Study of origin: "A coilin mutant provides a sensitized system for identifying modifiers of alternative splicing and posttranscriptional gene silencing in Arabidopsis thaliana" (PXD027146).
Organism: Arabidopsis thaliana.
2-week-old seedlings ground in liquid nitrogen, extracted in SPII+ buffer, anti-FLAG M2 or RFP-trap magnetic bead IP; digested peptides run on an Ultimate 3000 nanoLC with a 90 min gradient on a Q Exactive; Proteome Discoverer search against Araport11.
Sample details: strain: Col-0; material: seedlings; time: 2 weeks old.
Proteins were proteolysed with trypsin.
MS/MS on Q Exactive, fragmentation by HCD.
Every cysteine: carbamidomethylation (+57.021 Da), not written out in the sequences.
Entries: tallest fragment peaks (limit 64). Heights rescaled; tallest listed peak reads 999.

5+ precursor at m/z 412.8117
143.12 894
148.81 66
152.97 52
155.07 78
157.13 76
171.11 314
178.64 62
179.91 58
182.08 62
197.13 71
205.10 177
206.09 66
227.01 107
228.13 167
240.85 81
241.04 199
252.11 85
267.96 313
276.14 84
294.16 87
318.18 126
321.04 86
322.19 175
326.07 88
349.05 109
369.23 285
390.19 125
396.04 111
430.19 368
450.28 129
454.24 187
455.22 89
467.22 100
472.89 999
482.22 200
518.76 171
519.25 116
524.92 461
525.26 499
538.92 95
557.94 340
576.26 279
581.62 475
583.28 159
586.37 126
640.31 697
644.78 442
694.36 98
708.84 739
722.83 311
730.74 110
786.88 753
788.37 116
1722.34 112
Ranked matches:
* FGLAVGVHNEEGRDEFRK - confident
Calculated mass: 2059.0235 Da | Explained intensity: 61% | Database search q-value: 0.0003 | Stretches of unproven order: F1-G2, G6-V7, G12-R13, D14-E15, F16-K18
Assignments: 472.89 (y11^3+); 143.12 (int(GL-CO)); 786.88 (y13^2+); 708.84 (y11^2+); 640.31 (y10^2+); 525.26 (y13^3+ M+1); 581.62 (y15^3+); 524.92 (y13^3+); 557.94 (y14^3+); 171.11 (int(GL)); 454.24 (y7^2+); 205.10 (b2); 518.76 (y8^2+); 228.13 (int(AVG)); 583.28 (y9^2+); 450.28 (y3); 318.18 (b3); 694.36 (y5); 294.16 (int(GVH)); 252.11 (int(HN))